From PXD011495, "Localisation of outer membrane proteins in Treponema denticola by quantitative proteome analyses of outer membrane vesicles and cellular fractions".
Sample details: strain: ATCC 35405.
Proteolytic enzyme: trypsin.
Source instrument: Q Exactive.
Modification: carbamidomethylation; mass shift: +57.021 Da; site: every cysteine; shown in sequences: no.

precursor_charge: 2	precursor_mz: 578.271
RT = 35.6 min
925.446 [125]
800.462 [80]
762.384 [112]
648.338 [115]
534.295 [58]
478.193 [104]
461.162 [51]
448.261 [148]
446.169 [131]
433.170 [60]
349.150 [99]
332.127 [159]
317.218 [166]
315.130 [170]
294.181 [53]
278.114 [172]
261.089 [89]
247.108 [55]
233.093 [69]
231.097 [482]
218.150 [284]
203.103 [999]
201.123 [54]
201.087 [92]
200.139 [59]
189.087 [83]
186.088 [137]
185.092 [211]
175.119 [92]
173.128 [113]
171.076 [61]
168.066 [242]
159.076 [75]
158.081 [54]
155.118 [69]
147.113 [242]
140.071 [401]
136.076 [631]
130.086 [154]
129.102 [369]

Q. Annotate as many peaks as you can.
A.
| m/z | ion |
|---|---|
| 147.11 | y1 |
| 218.15 | y2 |
| 317.22 | y3 |
| 448.26 | y4 |
| 648.34 | y6 |
| 762.38 | y7 |
| 925.45 | y8 |
| 231.10 | b2 |
| 129.10 | y1-H2O |
| 130.09 | y1-NH3 |
| 200.14 | y2-H2O |
| 201.12 | y2-NH3 |
| 203.10 | a2 |
| 186.09 | int NA |
| 201.09 | int AE |
| 261.09 | int EM |
| 278.11 | int YN |
| 315.13 | int NAE |
| 332.13 | int AEM |
| 349.15 | int YNA |
| 446.17 | int NAEM |
| 478.19 | int EYNA |
| 136.08 | imm. Y |

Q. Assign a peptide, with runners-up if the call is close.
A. TEYNAEMVAK (almost certain, 99%)

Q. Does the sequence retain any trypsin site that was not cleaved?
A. None.

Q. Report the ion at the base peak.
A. The ion a2 accounts for m/z 203.103: the first 2 residues (TE), charge 1+, minus CO.

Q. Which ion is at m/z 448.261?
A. What appears at m/z 448.261 is y4, namely the last 4 residues (MVAK), charge 1+.

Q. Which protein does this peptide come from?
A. Oligoendopeptidase F, putative (TDE_2738, Q73J38), residues 238 to 247.